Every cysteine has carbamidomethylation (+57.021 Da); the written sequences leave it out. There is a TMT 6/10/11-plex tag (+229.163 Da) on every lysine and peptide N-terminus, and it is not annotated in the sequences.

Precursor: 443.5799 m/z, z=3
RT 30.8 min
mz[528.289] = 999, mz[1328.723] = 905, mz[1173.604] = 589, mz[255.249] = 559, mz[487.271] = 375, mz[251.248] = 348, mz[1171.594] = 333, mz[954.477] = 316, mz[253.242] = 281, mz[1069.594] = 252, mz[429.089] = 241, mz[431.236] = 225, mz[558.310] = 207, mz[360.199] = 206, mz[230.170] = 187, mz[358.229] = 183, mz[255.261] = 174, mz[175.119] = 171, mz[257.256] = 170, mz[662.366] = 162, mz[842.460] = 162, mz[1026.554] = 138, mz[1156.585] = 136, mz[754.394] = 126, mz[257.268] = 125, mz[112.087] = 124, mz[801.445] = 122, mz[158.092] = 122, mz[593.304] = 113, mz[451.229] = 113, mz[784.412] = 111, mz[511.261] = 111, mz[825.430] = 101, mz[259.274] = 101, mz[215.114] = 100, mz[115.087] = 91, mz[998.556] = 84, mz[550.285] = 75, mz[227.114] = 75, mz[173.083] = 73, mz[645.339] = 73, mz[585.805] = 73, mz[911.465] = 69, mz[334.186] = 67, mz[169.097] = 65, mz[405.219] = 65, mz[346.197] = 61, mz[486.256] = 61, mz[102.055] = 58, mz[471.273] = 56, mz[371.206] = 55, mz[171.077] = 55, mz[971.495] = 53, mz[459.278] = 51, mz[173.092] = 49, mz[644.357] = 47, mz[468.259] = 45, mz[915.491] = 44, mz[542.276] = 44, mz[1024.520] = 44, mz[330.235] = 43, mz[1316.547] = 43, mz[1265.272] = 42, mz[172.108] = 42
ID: QEASRPAGAGR
Match probability: 99%
Lower-ranked matches: -
Mods: only the fixed ones
Calculated monoisotopic mass: 1327.7160 Da
Precursor error: +1.4 ppm
Intensity explained: 53%
Backbone bonds with an ion: 9 of 10
Protein: Cullin family profile domain-containing protein (A0A3Q2CP21)
Protein's organism: Cyprinodon variegatus
Precursor neutral mass: 1327.718 Da
Order not fixed by the main ion series: A9-G10
Marked peaks: y6 (528.289), p (1328.723), b2 (487.271), y10-NH3 (954.477), y5 (431.236), b3 (558.310), y4 (360.199), whole tag (230.170), b1 (358.229), y1 (175.119), y9 (842.460), b8 (1026.554), y8-NH3 (754.394), immonium R-NH3 (112.087), b5 (801.445), y1-NH3 (158.092), b5-NH3 (784.412), y6-NH3 (511.261), y9-NH3 (825.430), y2-NH3 (215.114), a8 (998.556), b4 (645.339), y7-NH3 2+ (334.186), y10 2+ (486.256), immonium E (102.055), y10 (971.495), a2 (459.278), a1 (330.235)

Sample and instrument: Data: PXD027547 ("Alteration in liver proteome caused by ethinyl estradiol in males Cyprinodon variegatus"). Material from Cyprinodon variegatus was analysed. Recorded for this sample: run type: fraction series; material: liver; sex: male; TMT mix: 5 ethinyl estradiol 100 ng/L pools and 5 solvent control (DMSO) pools; time: 7 days exposure. Proteins were digested with trypsin. These spectra were measured on LTQ Orbitrap Elite.